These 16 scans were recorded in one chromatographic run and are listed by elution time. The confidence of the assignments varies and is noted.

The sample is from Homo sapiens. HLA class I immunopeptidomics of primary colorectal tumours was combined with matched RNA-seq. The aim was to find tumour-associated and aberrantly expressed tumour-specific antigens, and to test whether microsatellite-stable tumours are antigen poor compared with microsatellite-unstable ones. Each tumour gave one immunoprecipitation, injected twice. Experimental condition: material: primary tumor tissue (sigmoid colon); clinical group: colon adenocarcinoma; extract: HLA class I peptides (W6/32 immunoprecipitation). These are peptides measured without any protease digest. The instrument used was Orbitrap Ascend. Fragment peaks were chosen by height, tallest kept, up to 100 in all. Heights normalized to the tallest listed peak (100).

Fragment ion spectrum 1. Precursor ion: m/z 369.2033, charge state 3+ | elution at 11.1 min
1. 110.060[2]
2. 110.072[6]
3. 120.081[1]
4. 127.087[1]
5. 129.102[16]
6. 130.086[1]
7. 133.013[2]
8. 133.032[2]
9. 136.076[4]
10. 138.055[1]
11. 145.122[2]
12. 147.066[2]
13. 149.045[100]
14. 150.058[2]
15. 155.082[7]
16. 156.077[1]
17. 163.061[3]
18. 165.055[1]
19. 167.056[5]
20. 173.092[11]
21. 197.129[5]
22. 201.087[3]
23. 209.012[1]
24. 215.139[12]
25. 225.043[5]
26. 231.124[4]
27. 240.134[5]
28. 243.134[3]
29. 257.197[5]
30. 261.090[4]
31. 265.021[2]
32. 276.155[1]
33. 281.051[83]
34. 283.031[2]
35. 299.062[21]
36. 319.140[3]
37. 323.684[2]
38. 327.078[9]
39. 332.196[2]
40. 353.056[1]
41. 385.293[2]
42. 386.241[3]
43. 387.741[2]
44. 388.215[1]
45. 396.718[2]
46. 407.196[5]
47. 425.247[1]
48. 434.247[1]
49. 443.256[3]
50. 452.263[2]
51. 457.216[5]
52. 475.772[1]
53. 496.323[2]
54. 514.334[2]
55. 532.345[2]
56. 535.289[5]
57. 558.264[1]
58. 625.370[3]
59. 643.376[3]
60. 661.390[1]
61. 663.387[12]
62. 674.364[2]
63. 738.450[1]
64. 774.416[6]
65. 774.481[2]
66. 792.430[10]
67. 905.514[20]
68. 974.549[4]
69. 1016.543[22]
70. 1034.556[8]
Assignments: 150.058 y1 | 173.092 a2 | 201.087 b2 | 261.090 y2-H2O | 323.684 y5-NH3^2+ | 332.196 y5^2+ | 385.293 int. KKK | 386.241 int. EKK | 396.718 y6^2+ | 407.196 y3 | 514.334 int. EKKK | 535.289 y4 | 663.387 y5 | 774.416 y6-H2O | 792.430 y6 | 905.514 y7 | 1016.543 y8-H2O | 1034.556 y8
Plausible peptides:
  AEIEKKKEM [very strong]
Mods: none; Elemental formula: C47H84N12O16S; Intensity explained: 25%; Protein match: Zinc finger CCCH domain-containing protein 8 (ZC3H8, Q8N5P1); Position in protein: 217-225; Neutral mass: 1104.588 Da

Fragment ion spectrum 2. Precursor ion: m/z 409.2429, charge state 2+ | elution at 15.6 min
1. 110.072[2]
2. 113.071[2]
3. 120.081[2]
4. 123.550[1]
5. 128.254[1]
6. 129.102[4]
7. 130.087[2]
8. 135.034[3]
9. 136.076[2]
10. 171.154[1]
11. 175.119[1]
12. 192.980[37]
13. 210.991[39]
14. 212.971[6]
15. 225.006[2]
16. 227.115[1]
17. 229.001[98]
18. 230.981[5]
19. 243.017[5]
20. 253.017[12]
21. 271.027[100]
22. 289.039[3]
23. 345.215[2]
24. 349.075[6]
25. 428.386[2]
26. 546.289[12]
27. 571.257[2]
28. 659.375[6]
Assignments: no ion series assigned
Plausible peptides: no reliable match
Neutral mass: 816.471 Da

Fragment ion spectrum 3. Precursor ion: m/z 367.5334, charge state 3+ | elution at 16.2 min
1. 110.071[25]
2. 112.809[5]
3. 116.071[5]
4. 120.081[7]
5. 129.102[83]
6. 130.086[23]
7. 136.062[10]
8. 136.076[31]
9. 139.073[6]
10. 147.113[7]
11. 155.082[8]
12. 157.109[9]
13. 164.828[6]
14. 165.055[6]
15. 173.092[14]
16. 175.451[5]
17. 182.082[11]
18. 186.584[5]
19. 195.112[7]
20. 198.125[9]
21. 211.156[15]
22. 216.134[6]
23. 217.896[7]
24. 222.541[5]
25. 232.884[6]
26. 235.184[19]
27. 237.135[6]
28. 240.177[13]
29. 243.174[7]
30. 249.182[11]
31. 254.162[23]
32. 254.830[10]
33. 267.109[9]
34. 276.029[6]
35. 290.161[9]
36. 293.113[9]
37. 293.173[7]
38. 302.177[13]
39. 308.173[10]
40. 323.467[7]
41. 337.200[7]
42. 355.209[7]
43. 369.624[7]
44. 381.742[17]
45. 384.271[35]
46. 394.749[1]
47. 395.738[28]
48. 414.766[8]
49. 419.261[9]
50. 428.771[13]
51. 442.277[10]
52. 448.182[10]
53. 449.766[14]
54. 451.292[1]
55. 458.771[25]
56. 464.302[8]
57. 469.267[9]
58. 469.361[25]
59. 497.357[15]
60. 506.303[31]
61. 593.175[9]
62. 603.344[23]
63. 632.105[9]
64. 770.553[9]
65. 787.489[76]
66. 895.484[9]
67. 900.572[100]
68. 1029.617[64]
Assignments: 110.071 imm. H | 136.076 imm. Y | 182.082 y1 | 237.135 b2-NH3 | 254.162 b2 | 293.113 y2-H2O | 337.200 b3-H2O | 355.209 b3 | 395.738 b7^2+ | 448.182 y3
Plausible peptides:
  RPTKGIHEY [strong]
Mods: none; Elemental formula: C49H77N15O14; Intensity explained: 15%; Protein match: Guanine nucleotide-binding protein subunit alpha-13 (GNA13, Q14344); Position in protein: 201-209; Neutral mass: 1099.578 Da

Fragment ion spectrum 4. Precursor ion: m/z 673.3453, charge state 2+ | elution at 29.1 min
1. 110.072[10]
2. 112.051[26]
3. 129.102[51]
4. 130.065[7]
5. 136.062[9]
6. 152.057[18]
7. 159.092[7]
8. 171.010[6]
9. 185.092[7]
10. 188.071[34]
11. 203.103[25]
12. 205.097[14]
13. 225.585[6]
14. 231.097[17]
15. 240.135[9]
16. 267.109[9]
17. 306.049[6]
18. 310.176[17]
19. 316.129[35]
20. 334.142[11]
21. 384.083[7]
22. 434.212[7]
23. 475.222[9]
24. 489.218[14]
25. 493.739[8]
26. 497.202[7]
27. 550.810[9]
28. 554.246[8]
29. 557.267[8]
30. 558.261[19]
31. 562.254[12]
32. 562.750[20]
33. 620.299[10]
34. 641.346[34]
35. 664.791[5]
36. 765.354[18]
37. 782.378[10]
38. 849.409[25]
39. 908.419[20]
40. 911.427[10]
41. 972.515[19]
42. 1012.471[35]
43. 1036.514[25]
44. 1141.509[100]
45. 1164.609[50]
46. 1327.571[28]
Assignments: 240.135 b2-H2O | 310.176 y2 | 641.346 p-CH4SO^2+ | 908.419 b7 | 972.515 b8-CH4SO | 1036.514 b8 | 1164.609 b9
Plausible peptides:
  KEM[Oxidation]EQFVKKY [strong]
Mods: oxidation on M3; Elemental formula: C61H96N14O18S; Intensity explained: 21%; Protein match: Testin (TES, Q9UGI8); Position in protein: 173-182; Neutral mass: 1344.676 Da
Probably mixed in: TEEHSKATQEW [z=2] - 205.097 y1 | 231.097 b2 | 334.142 y2 | 497.202 b4 | 849.409 y7 | 1012.471 b9 | 1141.509 b10

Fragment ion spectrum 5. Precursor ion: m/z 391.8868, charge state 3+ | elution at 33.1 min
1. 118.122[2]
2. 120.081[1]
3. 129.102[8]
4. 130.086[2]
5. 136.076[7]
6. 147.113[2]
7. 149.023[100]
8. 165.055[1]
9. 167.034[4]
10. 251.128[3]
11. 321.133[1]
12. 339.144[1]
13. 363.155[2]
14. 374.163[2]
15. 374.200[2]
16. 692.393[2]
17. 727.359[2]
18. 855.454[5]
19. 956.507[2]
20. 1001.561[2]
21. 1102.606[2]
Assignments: 129.102 y1-H2O | 130.086 y1-NH3 | 136.076 imm. Y | 147.113 y1 | 1001.561 y7 | 1102.606 y8
Plausible peptides:
  ATYMRIYKK [strong]
Mods: none; Elemental formula: C54H88N14O13S; Intensity explained: 14%; Protein match: Large ribosomal subunit protein eL21 (RPL21, P46778); Position in protein: 28-36; Neutral mass: 1172.639 Da

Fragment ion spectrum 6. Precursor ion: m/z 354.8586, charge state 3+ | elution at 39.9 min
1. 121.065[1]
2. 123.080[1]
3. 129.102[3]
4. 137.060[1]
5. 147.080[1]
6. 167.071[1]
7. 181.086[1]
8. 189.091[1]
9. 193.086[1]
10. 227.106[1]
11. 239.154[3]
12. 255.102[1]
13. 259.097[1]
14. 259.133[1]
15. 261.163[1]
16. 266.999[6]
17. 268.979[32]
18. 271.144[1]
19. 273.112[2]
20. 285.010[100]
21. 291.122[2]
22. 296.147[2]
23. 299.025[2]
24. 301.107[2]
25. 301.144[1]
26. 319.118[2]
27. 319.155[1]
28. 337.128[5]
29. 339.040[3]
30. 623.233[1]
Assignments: no ion series assigned
Plausible peptides: no reliable match
Neutral mass: 1061.554 Da

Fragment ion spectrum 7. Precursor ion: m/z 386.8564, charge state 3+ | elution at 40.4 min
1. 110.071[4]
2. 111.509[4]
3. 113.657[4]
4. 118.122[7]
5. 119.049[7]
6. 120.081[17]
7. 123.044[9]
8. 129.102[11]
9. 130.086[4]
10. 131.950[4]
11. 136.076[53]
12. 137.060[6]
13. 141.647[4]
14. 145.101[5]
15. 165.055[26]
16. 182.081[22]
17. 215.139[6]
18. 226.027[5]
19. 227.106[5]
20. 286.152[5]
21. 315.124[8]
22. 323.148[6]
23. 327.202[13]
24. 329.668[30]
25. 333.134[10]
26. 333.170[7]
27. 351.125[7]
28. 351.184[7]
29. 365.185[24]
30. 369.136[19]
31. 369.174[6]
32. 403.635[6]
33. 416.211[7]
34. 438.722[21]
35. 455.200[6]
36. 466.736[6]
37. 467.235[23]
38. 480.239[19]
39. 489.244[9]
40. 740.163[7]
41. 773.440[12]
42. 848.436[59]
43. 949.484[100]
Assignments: 120.081 imm. F | 136.076 imm. Y | 182.081 y1 | 286.152 b2 | 329.668 b5^2+ | 365.185 b6^2+ | 438.722 b7^2+ | 480.239 b8-H2O^2+ | 489.244 b8^2+
Plausible peptides:
  RESERAFTY [very strong]
Mods: none; Elemental formula: C50H75N15O17; Intensity explained: 32%; Protein match: Voltage-gated purine nucleotide uniporter SLC17A9 (SLC17A9, Q9BYT1); Position in protein: 148-156; Neutral mass: 1157.547 Da

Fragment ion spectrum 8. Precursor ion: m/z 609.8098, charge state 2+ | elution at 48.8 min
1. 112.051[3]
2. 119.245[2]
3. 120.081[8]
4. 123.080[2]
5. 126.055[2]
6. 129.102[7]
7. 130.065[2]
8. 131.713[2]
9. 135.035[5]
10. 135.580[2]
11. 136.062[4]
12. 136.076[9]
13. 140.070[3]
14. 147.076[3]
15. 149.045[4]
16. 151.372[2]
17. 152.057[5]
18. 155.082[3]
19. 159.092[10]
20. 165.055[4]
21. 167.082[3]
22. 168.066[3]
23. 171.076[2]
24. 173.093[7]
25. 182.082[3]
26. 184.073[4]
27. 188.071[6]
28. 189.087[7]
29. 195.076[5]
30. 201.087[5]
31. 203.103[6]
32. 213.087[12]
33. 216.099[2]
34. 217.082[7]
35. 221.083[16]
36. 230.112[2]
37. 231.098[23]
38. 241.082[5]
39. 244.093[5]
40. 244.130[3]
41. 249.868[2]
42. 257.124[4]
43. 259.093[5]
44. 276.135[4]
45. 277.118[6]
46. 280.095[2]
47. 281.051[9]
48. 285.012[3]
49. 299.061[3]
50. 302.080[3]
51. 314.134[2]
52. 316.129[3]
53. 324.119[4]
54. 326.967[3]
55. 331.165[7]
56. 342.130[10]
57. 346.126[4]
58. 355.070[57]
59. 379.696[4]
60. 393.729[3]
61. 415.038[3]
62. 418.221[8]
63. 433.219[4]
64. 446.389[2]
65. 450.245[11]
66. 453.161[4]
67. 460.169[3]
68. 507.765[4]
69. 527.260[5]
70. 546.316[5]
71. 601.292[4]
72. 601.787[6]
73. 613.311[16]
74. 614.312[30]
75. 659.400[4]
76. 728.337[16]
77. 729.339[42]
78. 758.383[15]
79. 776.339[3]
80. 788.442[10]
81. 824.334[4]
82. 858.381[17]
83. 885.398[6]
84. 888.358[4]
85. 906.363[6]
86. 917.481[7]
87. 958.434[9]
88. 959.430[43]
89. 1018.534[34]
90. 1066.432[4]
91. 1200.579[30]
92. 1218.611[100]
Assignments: 159.092 imm. W | 173.093 a2 | 201.087 b2 | 418.221 y3 | 450.245 y7-H2O^2+ | 507.765 b9^2+ | 546.316 y4 | 601.292 p-NH3^2+ | 659.400 y5 | 788.442 y6 | 917.481 y7 | 1018.534 y8 | 1218.611 p
Plausible peptides:
  AETEELKGRW [strong]
Mods: none; Elemental formula: C53H83N15O18; Intensity explained: 26%; Protein match: FYVE, RhoGEF and PH domain-containing protein 2 (FGD2, Q7Z6J4); Position in protein: 623-632; Neutral mass: 1217.605 Da

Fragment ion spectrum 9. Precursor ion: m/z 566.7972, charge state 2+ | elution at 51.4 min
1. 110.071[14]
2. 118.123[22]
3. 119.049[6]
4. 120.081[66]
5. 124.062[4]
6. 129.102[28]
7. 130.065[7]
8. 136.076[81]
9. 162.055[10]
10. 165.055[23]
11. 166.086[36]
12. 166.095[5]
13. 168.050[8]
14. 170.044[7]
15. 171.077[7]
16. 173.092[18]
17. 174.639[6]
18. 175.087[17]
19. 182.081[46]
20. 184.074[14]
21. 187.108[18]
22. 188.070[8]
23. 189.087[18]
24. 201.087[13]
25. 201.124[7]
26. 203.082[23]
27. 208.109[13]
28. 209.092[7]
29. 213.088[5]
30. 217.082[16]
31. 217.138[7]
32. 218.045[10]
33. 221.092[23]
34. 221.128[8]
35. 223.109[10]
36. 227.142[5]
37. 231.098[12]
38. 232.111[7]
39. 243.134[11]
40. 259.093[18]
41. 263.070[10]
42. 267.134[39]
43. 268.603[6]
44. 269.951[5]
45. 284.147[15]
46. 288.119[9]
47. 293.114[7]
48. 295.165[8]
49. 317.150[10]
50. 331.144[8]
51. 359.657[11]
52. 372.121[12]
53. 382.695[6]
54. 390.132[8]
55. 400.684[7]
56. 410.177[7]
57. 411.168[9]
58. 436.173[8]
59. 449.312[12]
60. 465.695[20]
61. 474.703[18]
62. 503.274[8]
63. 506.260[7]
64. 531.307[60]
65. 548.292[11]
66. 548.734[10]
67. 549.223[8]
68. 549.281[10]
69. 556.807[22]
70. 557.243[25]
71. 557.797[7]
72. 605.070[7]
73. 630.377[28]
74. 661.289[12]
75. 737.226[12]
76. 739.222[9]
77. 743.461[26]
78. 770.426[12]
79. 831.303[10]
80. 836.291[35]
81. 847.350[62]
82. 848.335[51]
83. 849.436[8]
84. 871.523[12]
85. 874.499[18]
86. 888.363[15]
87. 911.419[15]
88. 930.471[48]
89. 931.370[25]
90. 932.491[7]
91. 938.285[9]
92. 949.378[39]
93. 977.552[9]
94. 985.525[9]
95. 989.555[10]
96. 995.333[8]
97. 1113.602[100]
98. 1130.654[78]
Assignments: 231.098 a2 | 259.093 b2 | 372.121 b3-H2O | 390.132 b3 | 531.307 y4 | 557.797 p-H2O^2+ | 630.377 y5 | 743.461 y6 | 874.499 y7 | 985.525 y8-H2O
Plausible peptides:
  EEMLVPRKM [moderate]
Neutral mass: 1131.580 Da

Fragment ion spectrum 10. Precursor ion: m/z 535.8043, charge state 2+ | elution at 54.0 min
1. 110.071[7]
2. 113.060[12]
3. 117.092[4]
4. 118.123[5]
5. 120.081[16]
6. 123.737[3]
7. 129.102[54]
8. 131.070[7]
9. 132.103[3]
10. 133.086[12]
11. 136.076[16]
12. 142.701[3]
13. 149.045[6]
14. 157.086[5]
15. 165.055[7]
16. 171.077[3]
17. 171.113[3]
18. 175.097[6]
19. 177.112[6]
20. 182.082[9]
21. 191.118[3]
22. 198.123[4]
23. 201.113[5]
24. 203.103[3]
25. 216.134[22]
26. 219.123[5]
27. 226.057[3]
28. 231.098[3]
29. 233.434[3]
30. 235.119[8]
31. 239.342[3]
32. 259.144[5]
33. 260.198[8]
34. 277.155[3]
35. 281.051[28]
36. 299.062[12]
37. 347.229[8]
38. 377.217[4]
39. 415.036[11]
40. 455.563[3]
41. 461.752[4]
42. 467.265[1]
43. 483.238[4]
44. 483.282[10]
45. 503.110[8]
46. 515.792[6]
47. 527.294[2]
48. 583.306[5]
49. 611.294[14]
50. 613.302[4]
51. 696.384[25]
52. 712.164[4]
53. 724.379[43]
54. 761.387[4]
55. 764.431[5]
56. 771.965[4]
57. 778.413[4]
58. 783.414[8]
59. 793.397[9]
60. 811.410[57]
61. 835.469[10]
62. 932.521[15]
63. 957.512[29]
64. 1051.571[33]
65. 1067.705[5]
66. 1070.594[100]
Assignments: 132.103 y1 | 136.076 imm. Y | 260.198 y2 | 347.229 y3 | 483.238 b3 | 527.294 p-NH3^2+ | 611.294 b5 | 696.384 a6 | 724.379 b6 | 783.414 a7 | 793.397 b7-H2O | 811.410 b7 | 1070.594 p
Plausible peptides:
  RYYGAISKL [strong]
Mods: none; Elemental formula: C50H79N13O13; Intensity explained: 40%; Protein match: Nipped-B-like protein (NIPBL, Q6KC79); Position in protein: 2112-2120; Neutral mass: 1069.594 Da

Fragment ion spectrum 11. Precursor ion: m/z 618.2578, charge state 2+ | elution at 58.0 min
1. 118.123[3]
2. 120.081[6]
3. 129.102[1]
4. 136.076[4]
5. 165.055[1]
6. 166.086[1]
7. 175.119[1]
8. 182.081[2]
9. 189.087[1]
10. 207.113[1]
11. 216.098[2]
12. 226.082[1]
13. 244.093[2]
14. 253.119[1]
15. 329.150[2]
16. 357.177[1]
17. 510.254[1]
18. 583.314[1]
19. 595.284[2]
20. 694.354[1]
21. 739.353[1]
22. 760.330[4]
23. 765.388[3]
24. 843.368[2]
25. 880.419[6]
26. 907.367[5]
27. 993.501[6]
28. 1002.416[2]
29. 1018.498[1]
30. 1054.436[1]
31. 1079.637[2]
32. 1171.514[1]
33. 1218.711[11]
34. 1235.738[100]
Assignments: 120.081 imm. F | 136.076 imm. Y | 182.081 y1 | 329.150 y2 | 760.330 b7 | 843.368 b8-CH4SO | 907.367 b8 | 1054.436 b9
Plausible peptides:
  KEMNDAAM[Oxidation]FY [strong]
Mods: oxidation on M8; Elemental formula: C53H78N12O18S2; Intensity explained: 14%; Protein match: Adenylyl cyclase-associated protein 1 (CAP1, Q01518); Position in protein: 155-164; Neutral mass: 1234.501 Da
Probably mixed in: NELDAVQREY [z=2] - 244.093 b2 | 357.177 b3 | 595.284 y4 | 694.354 y5 | 765.388 y6 | 880.419 y7 | 993.501 y8

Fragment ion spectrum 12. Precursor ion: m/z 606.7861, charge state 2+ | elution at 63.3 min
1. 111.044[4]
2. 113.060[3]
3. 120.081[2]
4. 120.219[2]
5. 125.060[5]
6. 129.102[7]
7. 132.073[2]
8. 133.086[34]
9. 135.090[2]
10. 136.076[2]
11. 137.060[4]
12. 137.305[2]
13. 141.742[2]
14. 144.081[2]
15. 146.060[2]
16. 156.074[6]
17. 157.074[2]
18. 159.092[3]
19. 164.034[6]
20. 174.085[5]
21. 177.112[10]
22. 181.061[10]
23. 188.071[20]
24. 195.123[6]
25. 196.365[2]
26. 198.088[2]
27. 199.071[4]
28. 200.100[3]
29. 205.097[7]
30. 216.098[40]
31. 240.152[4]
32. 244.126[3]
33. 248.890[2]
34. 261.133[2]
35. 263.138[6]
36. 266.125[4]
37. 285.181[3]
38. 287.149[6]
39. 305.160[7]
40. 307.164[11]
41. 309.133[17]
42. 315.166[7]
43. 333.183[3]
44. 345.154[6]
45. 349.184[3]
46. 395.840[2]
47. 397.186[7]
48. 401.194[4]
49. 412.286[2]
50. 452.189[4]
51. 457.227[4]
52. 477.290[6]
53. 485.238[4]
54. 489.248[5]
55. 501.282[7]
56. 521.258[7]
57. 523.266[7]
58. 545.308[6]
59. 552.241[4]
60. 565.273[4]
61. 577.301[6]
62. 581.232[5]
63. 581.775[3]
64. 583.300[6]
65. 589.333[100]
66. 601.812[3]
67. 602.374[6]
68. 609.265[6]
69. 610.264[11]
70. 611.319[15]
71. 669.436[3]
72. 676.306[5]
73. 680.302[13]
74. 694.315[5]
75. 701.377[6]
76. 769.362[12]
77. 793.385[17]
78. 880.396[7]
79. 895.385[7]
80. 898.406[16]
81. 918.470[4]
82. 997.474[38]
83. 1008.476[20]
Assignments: 159.092 imm. W | 198.088 b2-H2O | 199.071 b2-NH3 | 205.097 y1 | 216.098 b2 | 315.166 b3 | 452.189 int. GEHQ | 583.300 y4 | 769.362 y6 | 880.396 y7-H2O | 895.385 b8 | 898.406 y7 | 997.474 y8 | 1008.476 b9
Plausible peptides:
  SQVEGEHQLW [very strong]
Mods: none; Elemental formula: C53H77N15O18; Intensity explained: 26%; Protein match: Centromere protein F (CENPF, P49454); Position in protein: 2542-2551; Neutral mass: 1211.558 Da

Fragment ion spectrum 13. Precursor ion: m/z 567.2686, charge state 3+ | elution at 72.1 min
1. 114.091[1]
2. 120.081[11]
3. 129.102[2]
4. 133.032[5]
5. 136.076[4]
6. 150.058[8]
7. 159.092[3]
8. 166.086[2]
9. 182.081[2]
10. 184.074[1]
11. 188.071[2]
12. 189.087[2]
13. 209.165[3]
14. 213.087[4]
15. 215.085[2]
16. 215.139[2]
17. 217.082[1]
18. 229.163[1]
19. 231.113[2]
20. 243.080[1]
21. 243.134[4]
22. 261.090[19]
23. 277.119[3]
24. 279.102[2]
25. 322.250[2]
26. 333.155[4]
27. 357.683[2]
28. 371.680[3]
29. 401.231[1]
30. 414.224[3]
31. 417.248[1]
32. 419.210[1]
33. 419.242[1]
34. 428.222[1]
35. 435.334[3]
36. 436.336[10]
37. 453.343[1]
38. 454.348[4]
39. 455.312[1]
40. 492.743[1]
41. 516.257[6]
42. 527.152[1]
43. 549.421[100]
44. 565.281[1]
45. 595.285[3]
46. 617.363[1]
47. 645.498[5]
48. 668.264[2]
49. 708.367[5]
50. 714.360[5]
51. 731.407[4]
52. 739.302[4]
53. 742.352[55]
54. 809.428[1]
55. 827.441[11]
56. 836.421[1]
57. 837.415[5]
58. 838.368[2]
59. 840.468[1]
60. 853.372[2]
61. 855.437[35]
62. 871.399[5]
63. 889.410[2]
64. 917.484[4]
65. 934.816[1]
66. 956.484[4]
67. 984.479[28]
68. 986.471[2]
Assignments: no ion series assigned
Plausible peptides: no confident match
Neutral mass: 1698.784 Da
Some peaks fit a peptide that may have been co-isolated: FPRDPEIEM [z=2] - 150.058 y1 | 279.102 y2 | 401.231 b3 | 516.257 b4 | 742.352 b6 | 855.437 b7 | 889.410 y7 | 984.479 b8

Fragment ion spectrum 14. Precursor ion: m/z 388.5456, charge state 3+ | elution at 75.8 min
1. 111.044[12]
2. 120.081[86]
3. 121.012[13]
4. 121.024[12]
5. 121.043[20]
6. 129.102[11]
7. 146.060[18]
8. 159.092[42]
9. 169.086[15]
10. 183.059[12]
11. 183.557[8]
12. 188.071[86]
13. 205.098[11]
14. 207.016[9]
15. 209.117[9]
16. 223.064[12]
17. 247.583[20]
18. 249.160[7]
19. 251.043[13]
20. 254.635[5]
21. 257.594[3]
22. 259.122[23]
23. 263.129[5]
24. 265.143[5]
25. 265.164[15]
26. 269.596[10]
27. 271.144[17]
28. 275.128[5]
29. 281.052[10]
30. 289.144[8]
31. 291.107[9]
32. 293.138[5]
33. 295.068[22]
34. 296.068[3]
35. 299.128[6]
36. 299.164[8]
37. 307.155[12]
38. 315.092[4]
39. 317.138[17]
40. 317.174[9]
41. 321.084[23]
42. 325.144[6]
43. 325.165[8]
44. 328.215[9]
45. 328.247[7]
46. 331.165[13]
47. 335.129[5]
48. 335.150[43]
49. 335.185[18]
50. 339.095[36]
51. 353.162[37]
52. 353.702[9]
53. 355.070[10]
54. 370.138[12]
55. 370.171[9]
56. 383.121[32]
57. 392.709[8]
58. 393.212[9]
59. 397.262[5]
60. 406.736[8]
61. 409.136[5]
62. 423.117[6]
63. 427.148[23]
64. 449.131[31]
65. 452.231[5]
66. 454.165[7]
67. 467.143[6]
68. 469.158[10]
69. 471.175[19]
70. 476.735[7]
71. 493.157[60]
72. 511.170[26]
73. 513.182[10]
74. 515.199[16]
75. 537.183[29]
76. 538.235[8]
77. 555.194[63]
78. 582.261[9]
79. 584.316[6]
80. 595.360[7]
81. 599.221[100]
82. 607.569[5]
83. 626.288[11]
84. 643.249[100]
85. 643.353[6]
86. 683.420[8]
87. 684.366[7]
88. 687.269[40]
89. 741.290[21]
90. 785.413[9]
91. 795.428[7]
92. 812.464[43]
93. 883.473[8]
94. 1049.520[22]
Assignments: 120.081 imm. F | 159.092 imm. W | 205.098 y1 | 406.736 b7^2+ | 595.360 b5-NH3 | 683.420 b6 | 795.428 b7-NH3 | 812.464 b7
Plausible peptides:
  KERVVAEFW [weak]
Neutral mass: 1162.615 Da

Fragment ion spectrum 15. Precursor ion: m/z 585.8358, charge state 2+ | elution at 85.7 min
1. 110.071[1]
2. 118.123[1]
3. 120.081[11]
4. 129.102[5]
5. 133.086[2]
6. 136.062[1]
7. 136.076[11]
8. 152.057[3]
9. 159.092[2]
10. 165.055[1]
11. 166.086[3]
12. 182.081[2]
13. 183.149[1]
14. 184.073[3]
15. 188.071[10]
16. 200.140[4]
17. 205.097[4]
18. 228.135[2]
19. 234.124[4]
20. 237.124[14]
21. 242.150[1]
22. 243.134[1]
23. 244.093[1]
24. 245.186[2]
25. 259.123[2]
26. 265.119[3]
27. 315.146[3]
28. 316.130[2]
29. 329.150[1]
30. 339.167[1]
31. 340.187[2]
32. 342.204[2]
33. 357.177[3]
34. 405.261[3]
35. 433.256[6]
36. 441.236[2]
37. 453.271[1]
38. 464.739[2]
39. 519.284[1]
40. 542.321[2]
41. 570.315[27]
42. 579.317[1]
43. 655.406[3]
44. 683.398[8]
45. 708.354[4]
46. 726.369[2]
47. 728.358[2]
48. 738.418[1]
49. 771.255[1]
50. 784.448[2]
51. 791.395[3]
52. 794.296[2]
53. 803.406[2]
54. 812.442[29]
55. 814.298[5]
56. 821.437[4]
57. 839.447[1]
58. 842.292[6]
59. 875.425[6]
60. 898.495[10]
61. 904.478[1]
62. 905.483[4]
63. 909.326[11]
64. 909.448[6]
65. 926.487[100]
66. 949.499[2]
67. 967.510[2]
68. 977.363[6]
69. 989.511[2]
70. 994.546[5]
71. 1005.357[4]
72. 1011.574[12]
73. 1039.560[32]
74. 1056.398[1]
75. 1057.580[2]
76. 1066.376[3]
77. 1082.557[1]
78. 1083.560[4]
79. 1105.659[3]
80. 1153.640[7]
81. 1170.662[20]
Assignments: 110.071 imm. H | 136.076 imm. Y | 200.140 int. NL-CO | 228.135 int. NL | 243.134 int. LE | 244.093 int. EN | 245.186 y2 | 339.167 int. LEN-H2O | 342.204 b5^2+ | 357.177 int. LEN | 405.261 a3 | 433.256 b3 | 542.321 a4 | 570.315 b4 | 655.406 a5 | 683.398 b5 | 738.418 y6 | 784.448 a6 | 812.442 b6 | 898.495 a7 | 909.448 b7-NH3 | 926.487 b7 | 1011.574 a8 | 1039.560 b8 | 1170.662 p
Plausible peptides:
  RYIHLENLL [very strong]
Mods: none; Elemental formula: C54H87N15O14; Intensity explained: 61%; Protein match: WD40 repeat-containing protein SMU1 (SMU1, Q2TAY7); Position in protein: 113-121; Neutral mass: 1169.657 Da

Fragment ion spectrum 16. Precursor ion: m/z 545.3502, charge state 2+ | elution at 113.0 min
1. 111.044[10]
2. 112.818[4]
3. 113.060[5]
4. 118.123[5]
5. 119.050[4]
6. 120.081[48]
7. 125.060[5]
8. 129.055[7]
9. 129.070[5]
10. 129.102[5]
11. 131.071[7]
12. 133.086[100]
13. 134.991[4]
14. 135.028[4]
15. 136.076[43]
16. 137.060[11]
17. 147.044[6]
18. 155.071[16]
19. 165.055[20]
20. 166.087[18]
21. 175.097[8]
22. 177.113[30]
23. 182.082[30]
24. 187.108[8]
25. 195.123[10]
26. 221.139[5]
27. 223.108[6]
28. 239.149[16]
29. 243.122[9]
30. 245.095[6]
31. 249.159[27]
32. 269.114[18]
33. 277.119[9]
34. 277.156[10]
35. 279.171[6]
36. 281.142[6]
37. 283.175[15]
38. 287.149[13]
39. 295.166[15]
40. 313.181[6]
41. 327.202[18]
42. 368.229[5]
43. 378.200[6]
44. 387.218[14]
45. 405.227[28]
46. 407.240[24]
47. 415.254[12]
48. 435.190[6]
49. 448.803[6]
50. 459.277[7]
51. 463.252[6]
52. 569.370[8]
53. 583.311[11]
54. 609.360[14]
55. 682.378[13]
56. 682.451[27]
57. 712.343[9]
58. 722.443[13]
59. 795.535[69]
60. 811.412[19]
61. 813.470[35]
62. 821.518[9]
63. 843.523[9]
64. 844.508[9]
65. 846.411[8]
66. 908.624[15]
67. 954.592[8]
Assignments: 136.076 imm. Y | 182.082 y1 | 277.156 y2-H2O | 295.166 y2 | 569.370 b5 | 682.451 b6 | 795.535 b7 | 908.624 b8
Plausible peptides:
  KVLEVLLLY [strong]
Mods: none; Elemental formula: C54H92N10O13; Intensity explained: 22%; Protein match: Amphoterin-induced protein 2 (AMIGO2, Q86SJ2); Position in protein: 141-149; Neutral mass: 1088.686 Da